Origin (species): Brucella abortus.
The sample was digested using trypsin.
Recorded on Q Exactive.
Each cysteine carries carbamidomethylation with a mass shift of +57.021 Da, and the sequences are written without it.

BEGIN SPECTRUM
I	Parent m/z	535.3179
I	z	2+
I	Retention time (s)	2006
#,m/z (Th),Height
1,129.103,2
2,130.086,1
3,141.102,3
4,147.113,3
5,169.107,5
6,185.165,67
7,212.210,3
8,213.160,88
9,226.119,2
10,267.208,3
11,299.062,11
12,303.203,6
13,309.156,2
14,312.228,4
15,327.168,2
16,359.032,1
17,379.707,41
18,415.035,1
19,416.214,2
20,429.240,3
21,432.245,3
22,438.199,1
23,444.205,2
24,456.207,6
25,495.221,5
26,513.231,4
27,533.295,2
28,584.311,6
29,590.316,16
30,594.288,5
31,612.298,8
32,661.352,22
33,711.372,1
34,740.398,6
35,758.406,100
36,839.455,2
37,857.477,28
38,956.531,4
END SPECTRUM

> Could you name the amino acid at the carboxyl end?
K = lysine.

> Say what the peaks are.
758.41 (y8), 213.16 (b2), 185.17 (a2), 379.71 (y8^2), 857.48 (y9), 661.35 (y7), 590.32 (y6), 740.40 (y8-H2O), 456.21 (internal PAGTE), 303.20 (y3), 312.23 (b3), 513.23 (internal PAGTEG), 432.25 (y4), 429.24 (y9^2), 147.11 (y1), 533.30 (y5), 226.12 (internal PAG), 129.10 (y1-H2O), 327.17 (internal PAGT), 130.09 (y1-NH3)

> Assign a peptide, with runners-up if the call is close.
IVVPAGTEGVK - near certain

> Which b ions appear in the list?
b2 and b3.